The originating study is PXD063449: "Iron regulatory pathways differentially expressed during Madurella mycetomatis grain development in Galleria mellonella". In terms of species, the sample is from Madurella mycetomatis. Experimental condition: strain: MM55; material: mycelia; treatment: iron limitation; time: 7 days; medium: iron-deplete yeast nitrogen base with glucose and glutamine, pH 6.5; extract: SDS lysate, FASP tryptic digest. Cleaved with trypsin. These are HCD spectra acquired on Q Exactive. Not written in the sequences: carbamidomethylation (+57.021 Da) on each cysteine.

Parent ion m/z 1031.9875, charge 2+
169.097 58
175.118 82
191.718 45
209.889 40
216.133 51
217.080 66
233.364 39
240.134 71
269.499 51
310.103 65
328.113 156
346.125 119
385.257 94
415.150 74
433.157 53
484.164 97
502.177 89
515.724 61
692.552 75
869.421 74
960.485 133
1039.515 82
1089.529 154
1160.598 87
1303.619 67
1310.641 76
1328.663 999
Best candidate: [Acetyl]-STDSSSKPAAESSAAAGMPIR (fairly high)
Modifications: acetylation on the N-terminus
Mass error: -1.6 ppm
Share of listed intensity explained: 74%
Bonds covered: 7 of 20
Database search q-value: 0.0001
Measured neutral mass: 2061.960 Da
Peak identities:
  169.097 internal-PA
  175.118 y1
  216.133 internal-SK
  217.080 internal-TD
  240.134 internal-PAA
  328.113 b3-18
  346.125 b3
  385.257 y3
  415.150 b4-18
  433.157 b4
  502.177 b5-18
  960.485 y10
  1089.529 y11
  1310.641 y14-18
  1328.663 y14